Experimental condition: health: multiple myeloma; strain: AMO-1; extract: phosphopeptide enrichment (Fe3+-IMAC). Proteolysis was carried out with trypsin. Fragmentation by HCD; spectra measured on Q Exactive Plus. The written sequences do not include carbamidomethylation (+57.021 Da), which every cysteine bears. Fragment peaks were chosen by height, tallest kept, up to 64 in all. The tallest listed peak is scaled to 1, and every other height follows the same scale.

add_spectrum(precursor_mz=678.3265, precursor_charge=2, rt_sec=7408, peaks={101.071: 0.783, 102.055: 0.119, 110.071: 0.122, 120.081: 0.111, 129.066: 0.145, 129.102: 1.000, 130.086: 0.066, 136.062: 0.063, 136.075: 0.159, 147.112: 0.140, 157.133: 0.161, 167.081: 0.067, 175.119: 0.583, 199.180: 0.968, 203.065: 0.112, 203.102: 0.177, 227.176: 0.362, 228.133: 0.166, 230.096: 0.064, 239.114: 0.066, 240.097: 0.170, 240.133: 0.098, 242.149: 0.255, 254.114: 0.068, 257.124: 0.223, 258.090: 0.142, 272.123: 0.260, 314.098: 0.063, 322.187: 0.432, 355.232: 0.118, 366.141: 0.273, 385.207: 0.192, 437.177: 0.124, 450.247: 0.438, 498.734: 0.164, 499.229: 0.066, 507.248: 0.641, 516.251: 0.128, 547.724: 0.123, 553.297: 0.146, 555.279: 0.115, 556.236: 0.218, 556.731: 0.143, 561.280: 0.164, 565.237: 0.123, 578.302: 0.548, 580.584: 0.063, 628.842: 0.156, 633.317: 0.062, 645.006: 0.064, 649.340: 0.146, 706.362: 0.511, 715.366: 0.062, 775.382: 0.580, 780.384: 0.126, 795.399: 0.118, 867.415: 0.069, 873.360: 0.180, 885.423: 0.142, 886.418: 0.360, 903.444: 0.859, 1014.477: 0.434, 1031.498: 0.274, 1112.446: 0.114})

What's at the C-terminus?
Arginine, written R.

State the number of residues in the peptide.
A total of 11 residues.

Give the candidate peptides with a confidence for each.
LLQQS[+79.9663]GAQQFR (99%)

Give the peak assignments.
y1 +R (175.12), y2 +F (322.19), y3 +Q (450.25), y4 +Q (578.30), y5 +A (649.34), y6 +G (706.36), y7 +S[+79.9663] (873.36), y7²⁺ (437.18), y9²⁺ +QQ (565.24), b2 +LL (227.18), b3 +Q (355.23), y4-NH3 (561.28), y7-H3PO4 (775.38), y8-H3PO4 (903.44), y9-H3PO4 (1031.50), y9-NH3 (1112.45), y9-H3PO4²⁺ (516.25), y9-H2O²⁺ (556.24), y9-NH3²⁺ (556.73), a2 (199.18), internal GA (129.07), internal LQ (242.15), internal QQ (257.12), Imm-Q (101.07), Imm-F (120.08)